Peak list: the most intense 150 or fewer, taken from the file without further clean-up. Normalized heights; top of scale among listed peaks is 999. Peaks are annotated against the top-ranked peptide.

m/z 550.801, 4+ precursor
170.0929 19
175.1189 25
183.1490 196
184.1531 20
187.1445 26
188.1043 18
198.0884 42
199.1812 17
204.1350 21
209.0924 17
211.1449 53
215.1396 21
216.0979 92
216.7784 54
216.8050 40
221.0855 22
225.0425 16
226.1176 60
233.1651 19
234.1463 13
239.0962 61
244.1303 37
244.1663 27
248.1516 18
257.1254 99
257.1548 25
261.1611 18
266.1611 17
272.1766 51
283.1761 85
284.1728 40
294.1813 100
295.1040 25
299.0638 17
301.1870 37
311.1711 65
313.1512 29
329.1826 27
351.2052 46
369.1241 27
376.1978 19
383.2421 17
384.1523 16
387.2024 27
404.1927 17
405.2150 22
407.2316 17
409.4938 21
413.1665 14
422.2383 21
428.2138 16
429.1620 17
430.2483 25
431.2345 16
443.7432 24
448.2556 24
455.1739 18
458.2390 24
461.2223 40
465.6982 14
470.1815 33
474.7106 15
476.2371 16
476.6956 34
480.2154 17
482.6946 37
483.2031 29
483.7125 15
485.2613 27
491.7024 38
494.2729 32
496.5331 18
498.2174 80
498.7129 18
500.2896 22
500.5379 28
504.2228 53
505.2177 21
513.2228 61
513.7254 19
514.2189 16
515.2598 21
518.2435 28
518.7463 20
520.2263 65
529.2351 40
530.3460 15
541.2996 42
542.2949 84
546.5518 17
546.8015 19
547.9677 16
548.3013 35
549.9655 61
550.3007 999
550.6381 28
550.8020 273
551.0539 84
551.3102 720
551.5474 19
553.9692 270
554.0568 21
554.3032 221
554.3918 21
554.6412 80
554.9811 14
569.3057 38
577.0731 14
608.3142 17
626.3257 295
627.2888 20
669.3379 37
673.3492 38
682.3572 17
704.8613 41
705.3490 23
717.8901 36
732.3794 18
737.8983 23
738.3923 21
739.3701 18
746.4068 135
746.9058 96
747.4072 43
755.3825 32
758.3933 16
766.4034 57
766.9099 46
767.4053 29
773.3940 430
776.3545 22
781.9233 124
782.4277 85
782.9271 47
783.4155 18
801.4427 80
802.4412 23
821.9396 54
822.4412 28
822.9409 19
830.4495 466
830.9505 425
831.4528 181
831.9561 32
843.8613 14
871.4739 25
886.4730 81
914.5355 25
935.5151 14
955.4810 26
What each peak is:
- y2, 234.15
- y8^2, 448.26
- y13^2, 717.89
- y14^2, 746.41
- y15^2, 781.92
- y16^2, 830.45
- y16^3, 553.97
- y18^2, 935.52
- y19^4, 500.29
- b4, 428.21
- b5, 541.30
- b8, 766.40
- y14-NH3^2, 737.90
- y16-NH3^2, 821.94
- b3-H2O, 313.15
- b6-NH3^2, 311.17
- prec-NH3^4, 546.55
- prec^4, 550.80
- int PAG, 226.12
- int PAGTAR, 554.30
- y19^4+i, 500.54
- prec-NH3^4+i, 546.80
- prec^4+i, 551.05
- y14^2+i, 746.91
- y14^2+2i, 747.41
- b8+i, 767.41
- y15^2+i, 782.43
- y15^2+2i, 782.93
- y16-NH3^2+i, 822.44
- y16-NH3^2+2i, 822.94
- y16^2+i, 830.95
- y16^2+2i, 831.45
- y16^2+3i, 831.96
Plausible peptides: {"SDKPIPAGTARPNTFLRGSSK": 0.90}
Mods: none
Formula: C95H158N30O30
Matched intensity: 33%
From protein: Eukaryotic translation initiation factor 4 gamma 3 (Eif4g3, Q80XI3)
Taxon: Mus musculus
Observed mass: 2199.175 Da
Stretches of unproven order: S1-D2, T9-N13, T14-S19, S20-K21
Probable co-eluting peptide: GGTLFGGEVHK (2+), giving b3 216.10, y2 284.17, b4 329.18, y3 383.24, y5 569.31, y6 626.33, y7 773.39, y8 886.47

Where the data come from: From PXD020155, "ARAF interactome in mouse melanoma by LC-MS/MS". The sample under study is from Mus musculus. Recorded for this sample: strain: NRAS-mutated mouse melanoma cells; material: cultured melanoma cells; medium: HAM F-12 with 10% fetal bovine serum; extract: anti-ARAF immunoprecipitation, on-bead tryptic digest. Protein cleavage by trypsin. MS2 spectra: HCD, acquired on Q Exactive HF-X.